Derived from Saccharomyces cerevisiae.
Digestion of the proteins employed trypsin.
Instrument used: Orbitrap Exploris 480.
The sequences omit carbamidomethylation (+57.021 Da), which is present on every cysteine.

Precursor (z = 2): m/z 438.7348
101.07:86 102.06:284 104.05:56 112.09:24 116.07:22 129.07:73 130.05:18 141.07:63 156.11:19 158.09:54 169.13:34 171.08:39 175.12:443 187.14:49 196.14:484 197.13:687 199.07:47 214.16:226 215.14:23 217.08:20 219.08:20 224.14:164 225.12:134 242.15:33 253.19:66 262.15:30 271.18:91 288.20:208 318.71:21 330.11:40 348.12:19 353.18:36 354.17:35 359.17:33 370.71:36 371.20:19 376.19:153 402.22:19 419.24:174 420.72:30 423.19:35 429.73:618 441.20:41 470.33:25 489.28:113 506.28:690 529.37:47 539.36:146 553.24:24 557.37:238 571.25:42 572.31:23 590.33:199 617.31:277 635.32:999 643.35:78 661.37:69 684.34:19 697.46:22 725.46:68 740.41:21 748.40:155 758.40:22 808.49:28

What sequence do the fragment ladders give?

The precursor at m/z 438.7348 with charge 2+ has a neutral mass of 875.455 Da.

y ladder, read from the C-terminal end, beginning with water plus a proton (19.018):
y1 175.12: +156.10 = R
y2 288.20: +113.08 = L/I
y3 419.24: +131.04 = M
y4 506.28: +87.04 = S
y5 635.32: +129.04 = E
y6 748.40: +113.08 = L/I
The last y ion falls 128.06 short of MH+, which corresponds to Q

Peptide: QLESMIR | calculated mass: 875.453 Da. The mass differences alone cannot distinguish L from I.

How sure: very high, 99%
Peak labels:
101.07 → a1
102.06 → imm E
104.05 → imm M
112.09 → imm R-NH3
158.09 → y1-NH3
175.12 → y1
199.07 → int(ES-H2O)
214.16 → a2
217.08 → int(ES)
219.08 → int(SM)
224.14 → b2-H2O
225.12 → b2-NH3
242.15 → b2
271.18 → y2-NH3
288.20 → y2
330.11 → int(ESM-H2O)
348.12 → int(ESM)
353.18 → b3-H2O
354.17 → b3-NH3
402.22 → y3-NH3
419.24 → y3
429.73 → precursor-H2O^2+
441.20 → b4-NH3
506.28 → y4
571.25 → b5-H2O
617.31 → y5-H2O
635.32 → y5
684.34 → b6-H2O
748.40 → y6